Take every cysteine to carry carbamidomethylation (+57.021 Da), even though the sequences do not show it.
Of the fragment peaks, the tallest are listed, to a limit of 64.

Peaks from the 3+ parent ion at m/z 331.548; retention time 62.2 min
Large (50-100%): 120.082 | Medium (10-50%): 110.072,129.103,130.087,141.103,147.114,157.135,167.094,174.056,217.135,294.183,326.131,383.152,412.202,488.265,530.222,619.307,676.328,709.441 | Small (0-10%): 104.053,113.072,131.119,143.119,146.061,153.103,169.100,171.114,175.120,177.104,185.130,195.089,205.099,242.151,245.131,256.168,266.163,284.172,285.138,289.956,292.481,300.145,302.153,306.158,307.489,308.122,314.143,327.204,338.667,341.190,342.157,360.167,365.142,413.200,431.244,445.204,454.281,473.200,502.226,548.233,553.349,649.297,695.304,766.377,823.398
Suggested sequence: VAIGVVIGHK
How sure: 99%
PTMs: none
Formula: C46H81N13O11
Theoretical neutral mass: 991.6179 Da
Measured neutral mass: 991.622 Da
Residues the ladder does not order: V1-A2, G4-V5, I7-G8
What each peak is: H immonium at 110.072; y_1-18 at 129.103; y_1-17 at 130.087; a_2 at 143.119; y_1 at 147.114; b_2-18 at 153.103; b_2 at 171.114; y_2-18 at 266.163; y_2 at 284.172; y_4 at 454.281; y_5 at 553.349; y_7 at 709.441

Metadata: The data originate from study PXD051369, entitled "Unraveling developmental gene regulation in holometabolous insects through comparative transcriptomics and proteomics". Species sampled: Bombyx mori. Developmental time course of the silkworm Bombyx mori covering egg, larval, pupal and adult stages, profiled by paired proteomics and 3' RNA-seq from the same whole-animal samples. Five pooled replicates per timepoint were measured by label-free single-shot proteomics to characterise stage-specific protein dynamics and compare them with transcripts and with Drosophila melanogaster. Recorded for this sample: material: whole animal; time: egg, freshly laid (white); stage: egg. The proteins had been digested by trypsin. Acquired on Orbitrap Exploris 480 with HCD.